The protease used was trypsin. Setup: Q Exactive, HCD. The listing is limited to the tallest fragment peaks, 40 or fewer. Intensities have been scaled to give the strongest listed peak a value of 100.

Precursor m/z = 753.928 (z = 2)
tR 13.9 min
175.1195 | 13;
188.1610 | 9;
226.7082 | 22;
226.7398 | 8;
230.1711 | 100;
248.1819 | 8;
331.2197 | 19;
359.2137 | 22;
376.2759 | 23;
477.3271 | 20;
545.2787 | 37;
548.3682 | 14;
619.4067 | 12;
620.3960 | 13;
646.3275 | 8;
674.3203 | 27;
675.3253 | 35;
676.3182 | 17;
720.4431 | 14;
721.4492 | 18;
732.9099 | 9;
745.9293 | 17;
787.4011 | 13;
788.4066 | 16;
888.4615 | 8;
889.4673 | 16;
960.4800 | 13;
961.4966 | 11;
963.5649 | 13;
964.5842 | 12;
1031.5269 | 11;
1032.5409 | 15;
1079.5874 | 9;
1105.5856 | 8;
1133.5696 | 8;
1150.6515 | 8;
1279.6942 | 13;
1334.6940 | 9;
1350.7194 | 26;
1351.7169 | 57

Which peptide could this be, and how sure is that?
[TMT6plex]-EADEITAATK[TMT6plex] - 99%

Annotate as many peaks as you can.
230.1711 -> tag ion; 545.2787 -> b3; 674.3203 -> b4; 376.2759 -> y1; 359.2137 -> b1; 477.3271 -> y2; 331.2197 -> a1; 548.3682 -> y3; 720.4431 -> y5; 787.4011 -> b5; 619.4067 -> y4; 646.3275 -> a4; 888.4615 -> b6

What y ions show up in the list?
y1, y2, y3, y4 and y5.

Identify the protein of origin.
Acyl carrier protein 2, chloroplastic (ACP2, P25701), residues 74 to 83; number of other genes with the same peptide: 5.

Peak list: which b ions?
b1, b3, b4, b5 and b6.

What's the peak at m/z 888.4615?
That's b6 at m/z 888.4615, in other words the first 6 residues (EADEIT), charge 1+.